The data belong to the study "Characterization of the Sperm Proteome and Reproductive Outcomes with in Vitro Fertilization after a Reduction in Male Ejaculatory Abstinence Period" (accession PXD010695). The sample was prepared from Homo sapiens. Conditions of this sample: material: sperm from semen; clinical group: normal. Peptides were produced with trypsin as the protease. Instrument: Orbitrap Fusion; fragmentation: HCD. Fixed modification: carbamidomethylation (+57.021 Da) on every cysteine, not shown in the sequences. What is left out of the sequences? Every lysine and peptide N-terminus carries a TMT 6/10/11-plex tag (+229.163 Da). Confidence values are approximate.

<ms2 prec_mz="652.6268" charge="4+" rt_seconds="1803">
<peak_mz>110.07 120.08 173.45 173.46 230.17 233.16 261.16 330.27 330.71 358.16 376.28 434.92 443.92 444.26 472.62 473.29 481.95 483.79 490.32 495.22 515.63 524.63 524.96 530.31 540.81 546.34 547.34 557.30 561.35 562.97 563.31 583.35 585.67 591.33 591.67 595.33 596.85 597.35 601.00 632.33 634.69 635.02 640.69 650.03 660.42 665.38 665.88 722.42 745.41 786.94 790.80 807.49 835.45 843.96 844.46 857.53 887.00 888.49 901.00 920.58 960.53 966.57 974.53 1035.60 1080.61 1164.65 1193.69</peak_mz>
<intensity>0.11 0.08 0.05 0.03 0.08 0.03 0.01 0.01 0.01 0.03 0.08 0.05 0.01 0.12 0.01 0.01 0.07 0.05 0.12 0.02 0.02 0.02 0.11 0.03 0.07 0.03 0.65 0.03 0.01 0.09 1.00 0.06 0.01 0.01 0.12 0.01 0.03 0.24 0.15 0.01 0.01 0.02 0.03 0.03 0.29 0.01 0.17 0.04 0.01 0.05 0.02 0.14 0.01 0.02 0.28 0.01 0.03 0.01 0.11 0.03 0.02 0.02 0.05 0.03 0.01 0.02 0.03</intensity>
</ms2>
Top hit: TKYDNLHLEDLFIGNK, 0.99
PTMs: only the fixed ones | Formula: C111[13C]12H194N25[15N]3O33 | Error: +4.0 ppm | Share of listed intensity explained: 85% | Bonds covered: 12 of 15 | From protein: Nucleoside diphosphate kinase homolog 7 (NME7, Q9Y5B8) | Residues: 50-65 | Taxon: Homo sapiens | Neutral mass: 2606.478 Da
Fragment matches:
mz,ion
110.07,immonium H
120.08,immonium F
230.17,intact tag
233.16,internal-LF-CO
261.16,internal-LF
330.71,y4^2
358.16,internal-LED
376.28,y1
444.26,b7^3
473.29,y2-NH3
481.95,b8^3
483.79,b4^2
490.32,y2
495.22,internal-HLED
524.96,b9^3
530.31,y3-NH3
540.81,b5^2
547.34,y3
563.31,b10^3
597.35,b6^2
601.00,b11^3
650.03,b12^3
660.42,y4
665.88,b7^2
722.42,b8^2
786.94,b9^2
807.49,y5
835.45,b10-H2O^2
844.46,b10^2
901.00,b11^2
920.58,y6
966.57,b4
974.53,b12^2
1035.60,y7
1080.61,b5
1164.65,y8
1193.69,b6